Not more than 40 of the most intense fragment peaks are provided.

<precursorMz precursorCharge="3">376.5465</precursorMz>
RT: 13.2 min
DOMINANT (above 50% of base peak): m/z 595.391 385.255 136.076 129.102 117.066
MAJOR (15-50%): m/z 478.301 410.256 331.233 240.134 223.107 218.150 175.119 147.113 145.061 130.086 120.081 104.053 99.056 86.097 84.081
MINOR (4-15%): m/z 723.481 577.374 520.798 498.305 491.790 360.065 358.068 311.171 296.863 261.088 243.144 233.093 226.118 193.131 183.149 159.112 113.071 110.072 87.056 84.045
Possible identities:
#1 SGMEKPLPLR (confidence 99%)
Modified residues: none
Elemental formula: C49H86N14O14S
Calculated mass: 1126.6169 Da
Mass error: +0.7 ppm
Explained intensity: 40%
Cleavages seen: 6 of 9
Organism: Homo sapiens
Order taken from the database: M3-E4, P6-L7, P8-L9
Peak annotations: {"175.119": "y1", "385.255": "y3", "193.131": "y3^2+", "595.391": "y5", "723.481": "y6", "520.798": "y9^2+", "145.061": "b2", "117.066": "a2", "84.045": "imm E-H2O", "84.081": "imm K-NH3", "86.097": "imm L/I", "104.053": "imm M"}

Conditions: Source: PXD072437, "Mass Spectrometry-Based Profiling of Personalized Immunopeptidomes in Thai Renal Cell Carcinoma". Origin (species): Homo sapiens. Which protease was used? None; the peptides were measured undigested. What were the spectra measured on? Q Exactive HF.